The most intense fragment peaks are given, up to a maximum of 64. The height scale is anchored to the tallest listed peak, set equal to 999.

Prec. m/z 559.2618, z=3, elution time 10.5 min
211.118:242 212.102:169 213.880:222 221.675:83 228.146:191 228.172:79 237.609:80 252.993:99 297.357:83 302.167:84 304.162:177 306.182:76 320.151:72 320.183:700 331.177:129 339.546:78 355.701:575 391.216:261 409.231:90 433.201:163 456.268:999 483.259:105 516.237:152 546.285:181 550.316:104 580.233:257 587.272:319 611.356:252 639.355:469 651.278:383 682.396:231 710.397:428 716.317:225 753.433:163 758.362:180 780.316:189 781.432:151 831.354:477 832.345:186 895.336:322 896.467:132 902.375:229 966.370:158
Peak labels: y2 = 304.162 | y3 = 433.201 | y4 = 580.233 | y5 = 651.278 | y6 = 780.316 | y7 = 895.336 | y8 = 966.370 | b2 = 228.146 | b6 = 639.355 | b6²⁺ = 320.183 | b7 = 710.397 | b7²⁺ = 355.701 | b8 = 781.432 | b8²⁺ = 391.216 | b9 = 896.467 | y7-CH4SO = 831.354 | y13-NH3²⁺ = 716.317 | b2-NH3 = 211.118 | a7 = 682.396 | a8 = 753.433 | int PGG = 212.102 | int PGGK[Lactyl]A = 483.259
Matches: {"ARPGGK[Lactyl]AADEAM[Oxidation]EER": "likely, 75%"}
Observed mass: 1674.764 Da

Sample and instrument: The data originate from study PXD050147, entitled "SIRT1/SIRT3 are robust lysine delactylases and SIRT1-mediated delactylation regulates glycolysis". The specimen is from Homo sapiens. HepG2 cell lysates were digested in solution with trypsin. Peptides were enriched with pan anti-Kla or pan anti-Kac antibody beads in NETN buffer, eluted with 0.1% TFA, and analysed label-free on a Q Exactive HF. Conditions of this sample: strain: HepG2; material: cells; health: hepatoblastoma; genotype: SIRT1 knockout; extract: lysine lactylation peptide enrichment (pan anti-Kla). The proteins had been digested by trypsin. Acquisition details: instrument Q Exactive HF, fragmentation HCD.